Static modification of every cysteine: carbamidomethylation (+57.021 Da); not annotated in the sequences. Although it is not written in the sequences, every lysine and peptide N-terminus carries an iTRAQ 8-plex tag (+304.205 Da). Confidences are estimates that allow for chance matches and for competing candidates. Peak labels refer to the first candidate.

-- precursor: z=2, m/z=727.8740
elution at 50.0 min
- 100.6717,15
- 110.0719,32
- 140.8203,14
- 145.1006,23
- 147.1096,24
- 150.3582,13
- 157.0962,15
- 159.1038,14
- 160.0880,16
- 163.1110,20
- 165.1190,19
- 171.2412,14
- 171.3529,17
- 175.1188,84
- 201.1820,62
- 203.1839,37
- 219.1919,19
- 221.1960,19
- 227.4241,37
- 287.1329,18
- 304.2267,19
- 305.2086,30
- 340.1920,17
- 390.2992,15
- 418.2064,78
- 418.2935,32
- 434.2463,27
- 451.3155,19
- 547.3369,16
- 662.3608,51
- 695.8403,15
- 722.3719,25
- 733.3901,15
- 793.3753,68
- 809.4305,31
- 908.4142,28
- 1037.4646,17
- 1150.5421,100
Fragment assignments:
y(1) 175.1188
y(3) 418.2064
y(6) 793.3753
b(3) 662.3608
b(1) 418.2935
b(4) 809.4305
whole tag 305.2086
y(7) 908.4142
y(2)-NH3 287.1329
y(8) 1037.4646
b(2) 547.3369
a(1) 390.2992
Candidate: LEDFLDNER (firm)
Chemical formula: C56[13C]7H99N16[15N]O22 | Intensity explained: 42% | Bonds covered: 6 of 8 | Observed mass: 1453.733 Da | Order taken from the database: L5-D6, N7-E8

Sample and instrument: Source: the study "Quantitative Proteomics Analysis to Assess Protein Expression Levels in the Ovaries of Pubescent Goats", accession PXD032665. Biological source: Capra hircus. Enzymatic digestion was performed using trypsin. The experiment used Q Exactive HF as its mass spectrometer.